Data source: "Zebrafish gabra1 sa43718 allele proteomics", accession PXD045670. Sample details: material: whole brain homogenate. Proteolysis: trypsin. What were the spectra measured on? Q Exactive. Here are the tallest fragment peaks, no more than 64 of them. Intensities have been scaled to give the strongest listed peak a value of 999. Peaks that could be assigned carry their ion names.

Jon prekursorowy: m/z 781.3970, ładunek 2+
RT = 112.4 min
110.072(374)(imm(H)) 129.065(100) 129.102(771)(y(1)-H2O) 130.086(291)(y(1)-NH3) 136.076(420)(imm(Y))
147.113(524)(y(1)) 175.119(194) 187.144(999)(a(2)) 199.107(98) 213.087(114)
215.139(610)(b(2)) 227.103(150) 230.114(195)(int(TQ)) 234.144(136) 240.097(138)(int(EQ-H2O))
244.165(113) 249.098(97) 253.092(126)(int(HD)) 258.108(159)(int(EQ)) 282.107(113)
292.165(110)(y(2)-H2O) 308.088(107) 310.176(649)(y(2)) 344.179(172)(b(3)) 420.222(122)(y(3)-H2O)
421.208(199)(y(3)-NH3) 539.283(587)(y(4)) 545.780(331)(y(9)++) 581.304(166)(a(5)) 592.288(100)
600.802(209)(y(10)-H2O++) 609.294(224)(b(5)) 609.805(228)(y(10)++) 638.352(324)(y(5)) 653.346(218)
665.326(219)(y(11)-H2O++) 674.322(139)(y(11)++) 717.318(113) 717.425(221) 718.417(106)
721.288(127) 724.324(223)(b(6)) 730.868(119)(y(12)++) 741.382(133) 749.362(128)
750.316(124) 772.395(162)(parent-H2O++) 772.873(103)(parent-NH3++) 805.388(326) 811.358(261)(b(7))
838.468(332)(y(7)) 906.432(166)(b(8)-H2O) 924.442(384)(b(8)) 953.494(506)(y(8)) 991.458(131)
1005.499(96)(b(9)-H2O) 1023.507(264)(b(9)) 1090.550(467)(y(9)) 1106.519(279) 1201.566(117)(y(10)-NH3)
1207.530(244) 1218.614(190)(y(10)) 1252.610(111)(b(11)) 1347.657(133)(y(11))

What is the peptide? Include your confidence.
1) TLEQHDSIVTQYK (firm)